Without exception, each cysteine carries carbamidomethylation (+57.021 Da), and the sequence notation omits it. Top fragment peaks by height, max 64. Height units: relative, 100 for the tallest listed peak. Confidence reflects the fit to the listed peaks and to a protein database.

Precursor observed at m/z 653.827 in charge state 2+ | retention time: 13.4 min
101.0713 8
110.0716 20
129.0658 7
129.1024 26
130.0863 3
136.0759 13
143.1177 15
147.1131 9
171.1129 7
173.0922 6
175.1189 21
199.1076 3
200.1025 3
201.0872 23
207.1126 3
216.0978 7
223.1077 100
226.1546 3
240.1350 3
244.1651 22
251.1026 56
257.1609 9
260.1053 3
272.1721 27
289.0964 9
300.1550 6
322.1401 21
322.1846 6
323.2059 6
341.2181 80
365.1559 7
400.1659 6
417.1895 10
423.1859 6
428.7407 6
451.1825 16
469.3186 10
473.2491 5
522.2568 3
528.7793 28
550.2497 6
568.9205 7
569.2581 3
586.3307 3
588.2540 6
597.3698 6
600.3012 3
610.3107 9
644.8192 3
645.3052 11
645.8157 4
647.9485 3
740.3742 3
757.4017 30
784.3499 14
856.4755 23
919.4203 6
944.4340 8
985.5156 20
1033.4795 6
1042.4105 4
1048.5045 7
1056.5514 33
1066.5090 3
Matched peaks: y1 at 147.1131 | y2 at 244.1651 | y3 at 341.2181 | y4 at 469.3186 | y5 at 597.3698 | y6 at 757.4017 | y7 at 856.4755 | y7(2+) at 428.7407 | y8 at 985.5156 | y9 at 1056.5514 | y9(2+) at 528.7793 | y10(2+) at 610.3107 | b2 at 251.1026 | b3 at 322.1401 | b4 at 451.1825 | b5 at 550.2497 | y1-H2O at 129.1024 | y1-NH3 at 130.0863 | y2-H2O at 226.1546 | y3-H2O at 323.2059 | y6-NH3 at 740.3742 | a2 at 223.1077 | a4 at 423.1859 | a5 at 522.2568 | parent-H2O(2+) at 644.8192 | AE-CO internal at 173.0922 | AE internal at 201.0872 | QK internal at 257.1609 | VC internal at 260.1053 | CQ internal at 289.0964 | AEV internal at 300.1550 | CQK internal at 417.1895 | imm(Q) at 101.0713 | imm(Y) at 136.0759
Suggested sequence: SYAEVCQKPPK (0.99)
Modifications: only the fixed ones
Monoisotopic mass: 1305.6387 Da
Explained intensity: 73%
Backbone bonds with an ion: 10 of 10
Taxon: Homo sapiens

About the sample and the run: The sample is from Homo sapiens. Recorded for this sample: run type: fraction series; strain: Hep3B; material: cells; health: hepatocellular carcinoma; method: Q Exactive, data-dependent LC-MS/MS; fraction: fraction 19. MS2 fragmentation method: HCD.